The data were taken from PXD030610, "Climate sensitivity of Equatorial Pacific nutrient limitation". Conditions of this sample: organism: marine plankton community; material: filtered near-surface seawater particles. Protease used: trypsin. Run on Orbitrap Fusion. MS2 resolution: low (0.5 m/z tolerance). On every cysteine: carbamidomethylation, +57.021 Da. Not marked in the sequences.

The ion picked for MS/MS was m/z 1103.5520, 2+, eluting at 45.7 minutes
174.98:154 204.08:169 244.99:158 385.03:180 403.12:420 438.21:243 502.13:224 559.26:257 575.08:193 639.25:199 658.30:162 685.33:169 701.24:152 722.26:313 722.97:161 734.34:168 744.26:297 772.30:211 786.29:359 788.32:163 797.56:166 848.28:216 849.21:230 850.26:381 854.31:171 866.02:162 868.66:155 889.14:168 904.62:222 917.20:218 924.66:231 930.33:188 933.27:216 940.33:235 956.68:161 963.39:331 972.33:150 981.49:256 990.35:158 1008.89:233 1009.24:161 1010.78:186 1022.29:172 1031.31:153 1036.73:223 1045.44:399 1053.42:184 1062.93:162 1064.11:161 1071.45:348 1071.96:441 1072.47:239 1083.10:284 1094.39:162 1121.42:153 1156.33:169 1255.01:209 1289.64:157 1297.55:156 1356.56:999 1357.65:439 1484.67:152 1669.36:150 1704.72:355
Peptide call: M(ox)PSAVGYQPTLGTDVGALQER
ID confidence: 0.90
Close rivals: none
Modified residues: oxidation on M1; Formula: C94H152N26O33S; Calculated monoisotopic mass: 2205.0736 Da; Precursor mass error: +7.2 ppm; Matched intensity: 36%; Neutral mass: 2205.089 Da
Annotated peaks: 174.98 is y1, 772.30 is y7, 1045.44 is y10, 1356.56 is y13, 1484.67 is y14, 1704.72 is y16, 981.49 is y19²⁺, 244.99 is b2, 403.12 is b4, 502.13 is b5, 559.26 is b6, 722.26 is b7, 850.26 is b8, 385.03 is b4-H2O, 930.33 is b9-NH3, 1031.31 is b10-NH3, 1094.39 is precursor-H2O²⁺, 1357.65 is y13 M+1